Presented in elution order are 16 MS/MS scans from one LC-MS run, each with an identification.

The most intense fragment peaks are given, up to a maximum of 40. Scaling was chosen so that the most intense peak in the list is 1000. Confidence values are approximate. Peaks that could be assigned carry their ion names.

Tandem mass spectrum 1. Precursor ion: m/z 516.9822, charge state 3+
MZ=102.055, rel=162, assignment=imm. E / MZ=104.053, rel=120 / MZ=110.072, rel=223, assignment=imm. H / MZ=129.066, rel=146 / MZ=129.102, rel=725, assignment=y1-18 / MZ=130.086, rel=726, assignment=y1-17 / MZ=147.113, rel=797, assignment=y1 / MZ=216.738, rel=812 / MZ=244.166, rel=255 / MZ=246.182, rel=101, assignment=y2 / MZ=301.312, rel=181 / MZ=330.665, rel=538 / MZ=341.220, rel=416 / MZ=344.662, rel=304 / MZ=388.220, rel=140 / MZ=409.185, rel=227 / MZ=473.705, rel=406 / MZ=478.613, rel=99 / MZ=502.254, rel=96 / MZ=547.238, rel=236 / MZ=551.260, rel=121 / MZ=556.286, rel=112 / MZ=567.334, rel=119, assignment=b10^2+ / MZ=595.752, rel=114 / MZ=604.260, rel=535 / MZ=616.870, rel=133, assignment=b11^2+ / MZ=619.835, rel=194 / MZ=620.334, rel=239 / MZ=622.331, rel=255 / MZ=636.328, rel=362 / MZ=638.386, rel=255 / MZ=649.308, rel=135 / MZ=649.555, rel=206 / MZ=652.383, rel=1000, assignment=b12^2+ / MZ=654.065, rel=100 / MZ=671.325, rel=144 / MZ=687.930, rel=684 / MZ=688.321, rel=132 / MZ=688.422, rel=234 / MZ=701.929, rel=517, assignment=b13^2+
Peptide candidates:
* LARHVLTGREVAVK	0.90
Modified residues: none | Matched intensity: 37% | Protein: Serine/threonine-protein kinase MARK1 (Mark1, Q8VHJ5) | Location: 76-89

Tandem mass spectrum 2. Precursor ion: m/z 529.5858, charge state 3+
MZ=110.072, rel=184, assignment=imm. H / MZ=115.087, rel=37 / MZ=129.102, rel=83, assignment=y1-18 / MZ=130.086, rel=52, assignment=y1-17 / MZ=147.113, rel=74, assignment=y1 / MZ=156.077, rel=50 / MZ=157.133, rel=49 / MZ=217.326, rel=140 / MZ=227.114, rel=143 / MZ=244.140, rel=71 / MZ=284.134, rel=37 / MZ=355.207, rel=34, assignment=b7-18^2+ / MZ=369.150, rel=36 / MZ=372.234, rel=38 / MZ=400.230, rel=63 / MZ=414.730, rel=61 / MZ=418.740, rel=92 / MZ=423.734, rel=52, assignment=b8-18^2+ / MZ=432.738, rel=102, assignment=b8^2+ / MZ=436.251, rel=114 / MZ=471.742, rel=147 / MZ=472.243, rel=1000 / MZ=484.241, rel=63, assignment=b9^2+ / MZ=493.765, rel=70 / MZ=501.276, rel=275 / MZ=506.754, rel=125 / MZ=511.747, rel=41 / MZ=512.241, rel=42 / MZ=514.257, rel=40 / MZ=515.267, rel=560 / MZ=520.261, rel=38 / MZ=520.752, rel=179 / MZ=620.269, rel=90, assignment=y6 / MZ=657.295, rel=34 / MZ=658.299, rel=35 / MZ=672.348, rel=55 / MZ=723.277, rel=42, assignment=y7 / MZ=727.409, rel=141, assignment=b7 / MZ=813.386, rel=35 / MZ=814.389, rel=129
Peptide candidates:
* LGRTIADHCPDSACK	0.90
Modified residues: none | Matched intensity: 20% | Protein: Catenin alpha-1 (Ctnna1, P26231) | Location: 759-773

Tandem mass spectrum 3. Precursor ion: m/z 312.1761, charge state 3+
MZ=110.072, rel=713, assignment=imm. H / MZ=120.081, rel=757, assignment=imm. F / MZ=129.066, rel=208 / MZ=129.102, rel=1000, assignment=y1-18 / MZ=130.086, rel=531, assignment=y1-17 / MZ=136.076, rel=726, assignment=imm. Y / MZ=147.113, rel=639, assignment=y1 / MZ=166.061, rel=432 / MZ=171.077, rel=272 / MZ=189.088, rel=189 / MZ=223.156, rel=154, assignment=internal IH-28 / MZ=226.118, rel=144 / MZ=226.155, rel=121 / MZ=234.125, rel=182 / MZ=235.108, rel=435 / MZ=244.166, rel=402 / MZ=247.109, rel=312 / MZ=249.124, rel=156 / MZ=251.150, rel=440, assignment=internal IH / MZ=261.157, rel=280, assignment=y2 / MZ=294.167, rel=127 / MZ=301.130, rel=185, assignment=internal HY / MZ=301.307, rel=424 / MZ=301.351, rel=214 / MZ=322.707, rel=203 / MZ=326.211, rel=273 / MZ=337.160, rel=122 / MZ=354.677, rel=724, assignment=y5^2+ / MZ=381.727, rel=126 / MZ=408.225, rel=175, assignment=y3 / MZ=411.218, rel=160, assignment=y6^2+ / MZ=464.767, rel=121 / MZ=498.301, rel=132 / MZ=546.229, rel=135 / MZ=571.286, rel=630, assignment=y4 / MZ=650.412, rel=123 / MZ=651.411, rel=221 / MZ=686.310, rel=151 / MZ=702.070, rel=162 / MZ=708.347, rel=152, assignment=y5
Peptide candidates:
* IIHYFNK	0.99
Modified residues: none | Matched intensity: 57% | Protein: Dedicator of cytokinesis protein 3 (Dock3, Q8CIQ7) | Location: 1294-1300

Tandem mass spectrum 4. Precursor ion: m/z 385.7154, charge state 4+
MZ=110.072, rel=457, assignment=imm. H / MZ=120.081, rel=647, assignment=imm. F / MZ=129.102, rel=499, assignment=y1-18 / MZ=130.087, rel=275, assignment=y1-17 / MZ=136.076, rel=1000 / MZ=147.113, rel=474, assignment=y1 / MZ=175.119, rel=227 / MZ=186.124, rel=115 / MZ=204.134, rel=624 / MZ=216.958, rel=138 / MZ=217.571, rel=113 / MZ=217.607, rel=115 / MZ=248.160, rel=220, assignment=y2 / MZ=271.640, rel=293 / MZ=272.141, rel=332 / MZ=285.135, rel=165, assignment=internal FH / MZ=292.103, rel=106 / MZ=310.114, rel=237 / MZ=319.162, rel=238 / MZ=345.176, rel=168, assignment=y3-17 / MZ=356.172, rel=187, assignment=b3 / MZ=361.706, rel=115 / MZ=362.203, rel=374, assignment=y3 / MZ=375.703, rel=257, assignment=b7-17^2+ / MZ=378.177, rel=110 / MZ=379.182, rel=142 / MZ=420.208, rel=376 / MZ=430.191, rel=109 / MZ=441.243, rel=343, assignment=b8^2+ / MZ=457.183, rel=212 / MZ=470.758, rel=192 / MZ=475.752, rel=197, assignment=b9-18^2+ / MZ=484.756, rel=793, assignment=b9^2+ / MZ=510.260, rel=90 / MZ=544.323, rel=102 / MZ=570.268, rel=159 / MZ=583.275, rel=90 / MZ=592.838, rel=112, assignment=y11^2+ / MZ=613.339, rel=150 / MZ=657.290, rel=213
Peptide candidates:
* AFHAALRNSPINTK	0.90
Modified residues: none | Matched intensity: 48% | Protein: Actin-related protein 2/3 complex subunit 5-like protein (Arpc5l, Q9D898) | Location: 56-69

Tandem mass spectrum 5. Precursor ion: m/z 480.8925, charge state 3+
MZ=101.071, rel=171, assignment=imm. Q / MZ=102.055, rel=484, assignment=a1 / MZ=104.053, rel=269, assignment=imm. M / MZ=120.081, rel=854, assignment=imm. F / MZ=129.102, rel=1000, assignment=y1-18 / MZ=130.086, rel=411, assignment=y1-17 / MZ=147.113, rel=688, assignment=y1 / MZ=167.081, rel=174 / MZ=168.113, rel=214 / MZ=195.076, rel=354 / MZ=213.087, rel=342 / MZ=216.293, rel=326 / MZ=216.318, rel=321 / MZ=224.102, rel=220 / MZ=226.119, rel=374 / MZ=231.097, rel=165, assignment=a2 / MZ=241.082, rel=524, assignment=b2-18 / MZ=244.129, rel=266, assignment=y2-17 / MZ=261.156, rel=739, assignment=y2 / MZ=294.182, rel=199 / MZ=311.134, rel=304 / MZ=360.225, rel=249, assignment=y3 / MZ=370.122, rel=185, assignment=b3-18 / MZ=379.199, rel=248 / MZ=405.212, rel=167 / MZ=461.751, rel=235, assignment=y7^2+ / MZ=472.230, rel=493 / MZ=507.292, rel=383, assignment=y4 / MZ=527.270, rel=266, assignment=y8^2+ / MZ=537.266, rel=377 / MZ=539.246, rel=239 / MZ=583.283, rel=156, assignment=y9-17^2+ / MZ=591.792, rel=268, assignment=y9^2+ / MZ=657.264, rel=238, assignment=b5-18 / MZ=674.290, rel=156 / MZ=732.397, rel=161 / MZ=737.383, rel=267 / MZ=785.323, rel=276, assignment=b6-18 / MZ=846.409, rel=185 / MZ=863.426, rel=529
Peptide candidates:
* EEEMRQMFVNK	0.99
Modified residues: none | Matched intensity: 58% | Protein: Septin-8 (Septin8, Q8CHH9) | Location: 341-351

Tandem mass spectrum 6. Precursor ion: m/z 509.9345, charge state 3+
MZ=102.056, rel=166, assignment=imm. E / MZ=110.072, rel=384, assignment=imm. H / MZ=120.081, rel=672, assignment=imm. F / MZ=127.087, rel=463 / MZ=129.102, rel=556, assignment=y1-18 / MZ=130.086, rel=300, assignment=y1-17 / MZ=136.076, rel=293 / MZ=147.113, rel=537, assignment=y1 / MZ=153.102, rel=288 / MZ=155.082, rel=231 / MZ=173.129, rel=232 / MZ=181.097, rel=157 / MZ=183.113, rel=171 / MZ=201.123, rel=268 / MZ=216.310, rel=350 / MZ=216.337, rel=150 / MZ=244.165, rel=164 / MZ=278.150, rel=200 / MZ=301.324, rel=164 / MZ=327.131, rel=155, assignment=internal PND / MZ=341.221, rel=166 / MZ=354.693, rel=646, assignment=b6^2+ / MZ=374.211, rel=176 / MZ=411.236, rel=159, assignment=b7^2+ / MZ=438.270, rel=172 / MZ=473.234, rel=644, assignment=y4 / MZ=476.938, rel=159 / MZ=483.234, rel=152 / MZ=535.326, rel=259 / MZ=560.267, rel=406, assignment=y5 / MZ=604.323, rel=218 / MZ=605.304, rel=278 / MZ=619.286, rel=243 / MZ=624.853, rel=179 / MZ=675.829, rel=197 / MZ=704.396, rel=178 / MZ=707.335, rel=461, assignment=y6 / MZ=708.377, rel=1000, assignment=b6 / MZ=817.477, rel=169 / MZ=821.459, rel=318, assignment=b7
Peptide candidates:
* HRITAEIFSPNDK	0.90
Modified residues: none | Matched intensity: 53% | Protein: Oxysterol-binding protein-related protein 9 (Osbpl9, A2A8Z1) | Location: 603-615

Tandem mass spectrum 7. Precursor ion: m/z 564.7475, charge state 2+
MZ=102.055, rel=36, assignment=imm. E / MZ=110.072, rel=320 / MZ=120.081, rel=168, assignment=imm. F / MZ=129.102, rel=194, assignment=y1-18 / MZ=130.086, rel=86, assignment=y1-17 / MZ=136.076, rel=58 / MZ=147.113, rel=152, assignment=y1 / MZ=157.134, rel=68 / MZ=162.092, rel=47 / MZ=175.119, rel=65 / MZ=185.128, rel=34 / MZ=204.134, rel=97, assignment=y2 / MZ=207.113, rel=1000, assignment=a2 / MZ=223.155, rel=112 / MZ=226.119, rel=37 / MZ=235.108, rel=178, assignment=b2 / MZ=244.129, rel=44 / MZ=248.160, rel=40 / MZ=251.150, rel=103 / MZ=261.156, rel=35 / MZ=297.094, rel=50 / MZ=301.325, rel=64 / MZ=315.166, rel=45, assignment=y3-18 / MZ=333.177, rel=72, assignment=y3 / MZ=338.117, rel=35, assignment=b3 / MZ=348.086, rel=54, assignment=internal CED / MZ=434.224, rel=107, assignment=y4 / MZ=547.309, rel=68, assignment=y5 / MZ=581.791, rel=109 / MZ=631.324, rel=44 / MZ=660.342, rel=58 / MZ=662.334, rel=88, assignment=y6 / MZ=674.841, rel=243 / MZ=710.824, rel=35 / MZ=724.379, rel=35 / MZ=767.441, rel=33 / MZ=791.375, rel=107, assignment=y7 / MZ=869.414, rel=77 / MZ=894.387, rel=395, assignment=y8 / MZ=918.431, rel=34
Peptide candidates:
* SFCEDLTEGK	0.99
Modified residues: none | Matched intensity: 62% | Protein: Geranylgeranyl pyrophosphate synthase (Ggps1, Q9WTN0) | Location: 203-212

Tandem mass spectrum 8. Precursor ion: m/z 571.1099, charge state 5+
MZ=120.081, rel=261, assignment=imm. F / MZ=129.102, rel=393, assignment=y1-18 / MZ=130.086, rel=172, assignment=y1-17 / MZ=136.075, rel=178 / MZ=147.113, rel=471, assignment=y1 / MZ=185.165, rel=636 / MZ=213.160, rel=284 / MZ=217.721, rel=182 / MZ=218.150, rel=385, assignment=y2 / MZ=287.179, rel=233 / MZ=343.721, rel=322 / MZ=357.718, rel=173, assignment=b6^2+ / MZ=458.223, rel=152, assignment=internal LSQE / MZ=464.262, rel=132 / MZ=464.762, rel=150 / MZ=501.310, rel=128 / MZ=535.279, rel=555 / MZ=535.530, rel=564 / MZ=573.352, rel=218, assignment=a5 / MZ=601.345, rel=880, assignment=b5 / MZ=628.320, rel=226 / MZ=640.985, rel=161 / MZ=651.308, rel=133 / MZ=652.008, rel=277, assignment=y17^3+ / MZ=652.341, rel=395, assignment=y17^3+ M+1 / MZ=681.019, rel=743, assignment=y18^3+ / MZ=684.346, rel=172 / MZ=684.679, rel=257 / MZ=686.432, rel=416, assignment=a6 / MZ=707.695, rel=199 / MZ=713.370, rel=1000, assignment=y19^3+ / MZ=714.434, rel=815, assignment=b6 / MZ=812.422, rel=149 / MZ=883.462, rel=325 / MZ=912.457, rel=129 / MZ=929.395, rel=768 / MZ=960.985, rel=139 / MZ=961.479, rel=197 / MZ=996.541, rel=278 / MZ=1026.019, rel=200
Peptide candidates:
* FSRPLLPSAATRLSQEEQVRTHEAK	0.90
Modified residues: none | Matched intensity: 50% | Protein: PH and SEC7 domain-containing protein 1 (Psd, Q5DTT2) | Location: 886-910

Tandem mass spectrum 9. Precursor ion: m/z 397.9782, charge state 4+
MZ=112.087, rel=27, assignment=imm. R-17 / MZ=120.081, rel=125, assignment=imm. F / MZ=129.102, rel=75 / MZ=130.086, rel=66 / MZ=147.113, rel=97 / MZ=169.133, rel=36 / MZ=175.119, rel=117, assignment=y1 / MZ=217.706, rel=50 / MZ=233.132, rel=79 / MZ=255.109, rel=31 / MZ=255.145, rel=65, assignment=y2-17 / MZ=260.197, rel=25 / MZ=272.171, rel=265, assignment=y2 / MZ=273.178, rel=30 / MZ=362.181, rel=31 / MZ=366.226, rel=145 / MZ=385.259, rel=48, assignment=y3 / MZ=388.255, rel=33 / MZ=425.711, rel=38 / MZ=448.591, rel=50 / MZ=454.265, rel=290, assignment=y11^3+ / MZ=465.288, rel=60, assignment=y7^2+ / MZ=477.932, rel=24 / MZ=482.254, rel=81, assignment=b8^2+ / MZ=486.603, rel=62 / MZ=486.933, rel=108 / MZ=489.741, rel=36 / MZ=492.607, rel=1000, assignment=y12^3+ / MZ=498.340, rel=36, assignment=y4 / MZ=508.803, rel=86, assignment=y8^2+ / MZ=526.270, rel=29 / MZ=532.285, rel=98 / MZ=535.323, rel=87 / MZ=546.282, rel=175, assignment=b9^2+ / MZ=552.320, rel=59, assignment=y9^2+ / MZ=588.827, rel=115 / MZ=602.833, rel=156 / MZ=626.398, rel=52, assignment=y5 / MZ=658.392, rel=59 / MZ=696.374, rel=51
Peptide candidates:
* LDRTSSFRQILPR	0.99
Modified residues: none | Matched intensity: 61% | Protein: Ras/Rap GTPase-activating protein SynGAP (Syngap1, F6SEU4) | Location: 150-162

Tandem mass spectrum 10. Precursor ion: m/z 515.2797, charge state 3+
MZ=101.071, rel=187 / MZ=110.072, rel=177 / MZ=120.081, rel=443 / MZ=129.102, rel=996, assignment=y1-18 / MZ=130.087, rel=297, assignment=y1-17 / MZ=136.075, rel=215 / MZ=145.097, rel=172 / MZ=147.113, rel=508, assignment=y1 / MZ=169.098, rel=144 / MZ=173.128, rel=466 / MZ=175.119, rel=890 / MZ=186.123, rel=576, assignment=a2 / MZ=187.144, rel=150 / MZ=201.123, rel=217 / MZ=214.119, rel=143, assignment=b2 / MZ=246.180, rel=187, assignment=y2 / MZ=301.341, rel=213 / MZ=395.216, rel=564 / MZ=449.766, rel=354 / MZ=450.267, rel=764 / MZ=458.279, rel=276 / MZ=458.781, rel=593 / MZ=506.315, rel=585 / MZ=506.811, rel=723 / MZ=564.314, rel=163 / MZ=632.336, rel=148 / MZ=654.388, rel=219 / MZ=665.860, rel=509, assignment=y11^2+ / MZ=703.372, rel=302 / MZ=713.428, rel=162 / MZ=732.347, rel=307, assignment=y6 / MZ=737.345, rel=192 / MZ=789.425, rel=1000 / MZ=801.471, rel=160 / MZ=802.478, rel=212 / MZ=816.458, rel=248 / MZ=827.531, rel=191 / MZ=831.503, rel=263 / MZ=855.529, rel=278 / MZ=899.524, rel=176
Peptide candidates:
* NVVRMLVNENEVK	0.90
Modified residues: none | Matched intensity: 25% | Protein: Disheveled-associated activator of morphogenesis 1 (Daam1, Q8BPM0) | Location: 434-446

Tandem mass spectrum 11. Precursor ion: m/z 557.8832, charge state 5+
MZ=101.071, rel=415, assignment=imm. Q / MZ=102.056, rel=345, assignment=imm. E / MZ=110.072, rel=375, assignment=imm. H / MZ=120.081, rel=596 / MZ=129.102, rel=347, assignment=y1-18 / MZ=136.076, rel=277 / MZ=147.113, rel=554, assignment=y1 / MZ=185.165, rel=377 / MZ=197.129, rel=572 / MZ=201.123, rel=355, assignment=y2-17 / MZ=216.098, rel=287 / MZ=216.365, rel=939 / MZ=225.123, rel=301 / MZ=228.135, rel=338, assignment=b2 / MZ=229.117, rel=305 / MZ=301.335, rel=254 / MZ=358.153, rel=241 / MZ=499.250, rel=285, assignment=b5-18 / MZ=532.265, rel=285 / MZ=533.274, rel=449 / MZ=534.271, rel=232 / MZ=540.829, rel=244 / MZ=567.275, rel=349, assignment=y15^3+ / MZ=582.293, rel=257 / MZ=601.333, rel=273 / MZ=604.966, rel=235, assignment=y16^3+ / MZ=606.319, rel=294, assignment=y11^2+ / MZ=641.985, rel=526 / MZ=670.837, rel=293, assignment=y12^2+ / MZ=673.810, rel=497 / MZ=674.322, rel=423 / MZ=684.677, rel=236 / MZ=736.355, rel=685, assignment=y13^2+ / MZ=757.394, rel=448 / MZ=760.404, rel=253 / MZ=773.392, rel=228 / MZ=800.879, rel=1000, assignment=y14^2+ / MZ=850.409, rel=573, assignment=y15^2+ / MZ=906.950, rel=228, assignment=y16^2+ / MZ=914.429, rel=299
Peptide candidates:
* VQTSTLSQQLVEMEAERDHAASRAK	0.90
Modified residues: none | Matched intensity: 43% | Protein: Rootletin (Crocc, Q8CJ40) | Location: 1523-1547

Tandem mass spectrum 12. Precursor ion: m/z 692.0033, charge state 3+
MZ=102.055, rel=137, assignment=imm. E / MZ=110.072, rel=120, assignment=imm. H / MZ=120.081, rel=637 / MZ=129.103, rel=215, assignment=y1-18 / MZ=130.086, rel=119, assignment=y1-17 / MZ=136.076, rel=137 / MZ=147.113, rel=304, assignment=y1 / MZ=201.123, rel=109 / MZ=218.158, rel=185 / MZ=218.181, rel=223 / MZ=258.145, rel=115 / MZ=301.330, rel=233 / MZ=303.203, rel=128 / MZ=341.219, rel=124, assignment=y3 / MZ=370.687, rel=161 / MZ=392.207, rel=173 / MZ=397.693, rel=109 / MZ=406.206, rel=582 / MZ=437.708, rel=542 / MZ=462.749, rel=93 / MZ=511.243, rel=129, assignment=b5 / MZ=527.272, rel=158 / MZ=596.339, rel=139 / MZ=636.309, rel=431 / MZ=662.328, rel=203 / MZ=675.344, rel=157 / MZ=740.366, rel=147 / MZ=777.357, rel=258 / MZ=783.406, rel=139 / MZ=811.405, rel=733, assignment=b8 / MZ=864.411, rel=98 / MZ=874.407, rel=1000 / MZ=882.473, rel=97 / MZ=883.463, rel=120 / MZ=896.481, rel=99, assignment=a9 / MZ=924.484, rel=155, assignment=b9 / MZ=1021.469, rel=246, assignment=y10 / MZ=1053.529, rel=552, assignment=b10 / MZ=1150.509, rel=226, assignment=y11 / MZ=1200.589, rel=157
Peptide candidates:
* VPEGQTAQLECNATGHPPPK	0.90
Modified residues: none | Matched intensity: 33% | Protein: Hemicentin-2 (Hmcn2, A2AJ76) | Location: 2491-2510

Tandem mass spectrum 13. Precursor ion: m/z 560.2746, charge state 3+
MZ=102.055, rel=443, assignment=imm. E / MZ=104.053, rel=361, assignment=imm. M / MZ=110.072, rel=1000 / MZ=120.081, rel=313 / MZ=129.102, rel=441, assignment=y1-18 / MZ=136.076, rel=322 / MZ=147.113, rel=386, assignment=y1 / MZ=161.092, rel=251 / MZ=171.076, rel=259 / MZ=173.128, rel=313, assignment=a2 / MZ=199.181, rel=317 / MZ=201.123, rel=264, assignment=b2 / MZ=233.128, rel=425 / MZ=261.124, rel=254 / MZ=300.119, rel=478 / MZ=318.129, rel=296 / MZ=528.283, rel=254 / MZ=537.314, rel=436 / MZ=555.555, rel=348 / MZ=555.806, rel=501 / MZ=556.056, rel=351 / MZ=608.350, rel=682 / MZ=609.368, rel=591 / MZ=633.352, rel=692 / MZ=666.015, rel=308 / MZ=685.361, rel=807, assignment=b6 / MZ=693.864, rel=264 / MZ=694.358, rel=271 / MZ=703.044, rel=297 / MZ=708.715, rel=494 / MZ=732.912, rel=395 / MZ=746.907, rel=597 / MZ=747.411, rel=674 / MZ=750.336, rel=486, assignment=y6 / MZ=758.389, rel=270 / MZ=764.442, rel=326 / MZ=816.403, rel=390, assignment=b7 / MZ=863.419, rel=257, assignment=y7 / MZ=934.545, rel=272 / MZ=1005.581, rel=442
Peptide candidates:
* TVRQAEMLDDLMEK	0.90
Modified residues: none | Matched intensity: 25% | Protein: Adenylate kinase 2, mitochondrial (Ak2, Q9WTP6) | Location: 104-117

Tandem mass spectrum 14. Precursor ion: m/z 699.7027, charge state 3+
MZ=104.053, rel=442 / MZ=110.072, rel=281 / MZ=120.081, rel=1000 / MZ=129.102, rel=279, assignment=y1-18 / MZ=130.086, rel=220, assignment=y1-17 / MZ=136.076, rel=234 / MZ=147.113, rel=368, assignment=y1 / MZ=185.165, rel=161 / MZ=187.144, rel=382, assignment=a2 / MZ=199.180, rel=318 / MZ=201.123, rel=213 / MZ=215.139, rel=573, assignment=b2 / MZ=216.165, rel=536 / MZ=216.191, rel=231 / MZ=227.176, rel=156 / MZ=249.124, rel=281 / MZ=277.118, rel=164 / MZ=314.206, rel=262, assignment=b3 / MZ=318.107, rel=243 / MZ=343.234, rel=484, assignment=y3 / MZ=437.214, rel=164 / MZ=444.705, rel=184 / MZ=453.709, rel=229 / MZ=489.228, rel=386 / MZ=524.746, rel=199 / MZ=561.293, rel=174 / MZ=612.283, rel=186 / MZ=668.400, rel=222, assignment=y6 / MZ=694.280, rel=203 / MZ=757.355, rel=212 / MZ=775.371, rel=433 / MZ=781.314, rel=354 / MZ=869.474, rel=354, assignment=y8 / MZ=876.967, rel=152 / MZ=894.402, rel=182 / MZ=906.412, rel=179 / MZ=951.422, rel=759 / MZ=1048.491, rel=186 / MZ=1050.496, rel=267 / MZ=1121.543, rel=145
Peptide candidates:
* TLVLSCVSPDNVNSPEVPVK	0.90
Modified residues: none | Matched intensity: 26% | Protein: Plexin-A4 (Plxna4, Q80UG2) | Location: 1498-1517
Likely co-fragmented peptide: DAHLPPGSMAAVGLSWEECK [z=3] - b4 = 437.21, b8 = 775.37, y6 = 781.31, y7 = 894.40, b9 = 906.41, y8 = 951.42, b11 = 1048.49, y9 = 1050.50

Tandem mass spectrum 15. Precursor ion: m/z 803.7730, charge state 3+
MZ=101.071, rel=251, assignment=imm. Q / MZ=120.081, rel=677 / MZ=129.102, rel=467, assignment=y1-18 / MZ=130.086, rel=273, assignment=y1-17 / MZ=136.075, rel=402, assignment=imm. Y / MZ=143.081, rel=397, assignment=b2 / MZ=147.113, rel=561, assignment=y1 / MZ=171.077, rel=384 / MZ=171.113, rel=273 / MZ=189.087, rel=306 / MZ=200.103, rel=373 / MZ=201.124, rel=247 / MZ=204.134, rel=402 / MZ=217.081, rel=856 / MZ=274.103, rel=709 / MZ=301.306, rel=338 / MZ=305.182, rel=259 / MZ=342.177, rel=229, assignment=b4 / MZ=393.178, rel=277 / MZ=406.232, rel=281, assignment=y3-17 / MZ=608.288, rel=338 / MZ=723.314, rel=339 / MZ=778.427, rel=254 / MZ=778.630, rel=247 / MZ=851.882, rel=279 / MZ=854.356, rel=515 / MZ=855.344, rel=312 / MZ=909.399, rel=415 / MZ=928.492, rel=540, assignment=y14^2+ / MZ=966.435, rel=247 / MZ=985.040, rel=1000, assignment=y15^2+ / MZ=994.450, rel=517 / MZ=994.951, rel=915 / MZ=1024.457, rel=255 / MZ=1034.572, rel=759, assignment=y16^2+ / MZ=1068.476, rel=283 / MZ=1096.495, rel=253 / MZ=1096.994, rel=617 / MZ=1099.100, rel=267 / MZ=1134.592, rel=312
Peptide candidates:
* AAAQVLNTLWQYRDLRSIYK	0.90
Modified residues: none | Matched intensity: 31% | Protein: Plakophilin-4 (Pkp4, Q68FH0) | Location: 982-1001
Likely co-fragmented peptide: TDGFGIDTCRSMVAVMDSDTTGK [z=3] - y2 = 204.13, b2 = 217.08, b3 = 274.10, y3 = 305.18, y6 = 608.29, y7 = 723.31, y8 = 854.36, y10 = 1024.46

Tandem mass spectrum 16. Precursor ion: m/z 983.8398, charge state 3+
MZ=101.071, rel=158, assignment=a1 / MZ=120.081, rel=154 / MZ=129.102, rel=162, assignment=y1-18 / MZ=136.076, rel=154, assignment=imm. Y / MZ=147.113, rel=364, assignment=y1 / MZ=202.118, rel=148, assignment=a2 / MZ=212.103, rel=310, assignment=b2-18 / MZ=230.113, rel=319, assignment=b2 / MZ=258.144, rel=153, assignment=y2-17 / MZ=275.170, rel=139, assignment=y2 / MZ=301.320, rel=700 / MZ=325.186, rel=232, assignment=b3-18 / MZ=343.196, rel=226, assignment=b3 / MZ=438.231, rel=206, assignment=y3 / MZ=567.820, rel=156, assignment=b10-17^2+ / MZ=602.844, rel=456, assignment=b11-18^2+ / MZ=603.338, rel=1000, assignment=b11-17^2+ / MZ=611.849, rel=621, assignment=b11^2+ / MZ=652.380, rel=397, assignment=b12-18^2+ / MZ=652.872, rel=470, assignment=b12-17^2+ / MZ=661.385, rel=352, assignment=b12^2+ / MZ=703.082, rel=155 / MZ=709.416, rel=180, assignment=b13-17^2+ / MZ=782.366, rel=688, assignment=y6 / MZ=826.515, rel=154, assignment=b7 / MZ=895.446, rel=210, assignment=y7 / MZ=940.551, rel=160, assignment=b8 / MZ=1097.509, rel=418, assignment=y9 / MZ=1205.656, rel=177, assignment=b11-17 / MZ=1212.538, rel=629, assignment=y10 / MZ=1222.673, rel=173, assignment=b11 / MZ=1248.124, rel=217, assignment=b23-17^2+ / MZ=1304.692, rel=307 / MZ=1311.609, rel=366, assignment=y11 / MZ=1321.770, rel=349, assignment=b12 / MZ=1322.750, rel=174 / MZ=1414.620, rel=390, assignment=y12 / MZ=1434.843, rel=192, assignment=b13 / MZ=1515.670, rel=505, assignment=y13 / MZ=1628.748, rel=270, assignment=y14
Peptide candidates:
* QTIITLRNPNAVLTCVDDSLSQEYQK	0.99
Modified residues: none | Matched intensity: 88% | Protein: Ras GTPase-activating-like protein IQGAP2 (Iqgap2, Q3UQ44) | Location: 232-257

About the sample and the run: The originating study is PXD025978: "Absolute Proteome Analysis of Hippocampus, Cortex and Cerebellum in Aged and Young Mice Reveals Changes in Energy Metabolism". Source organism: Mus musculus. Digest: trypsin. Instrument: Q Exactive HF (fragmentation by HCD).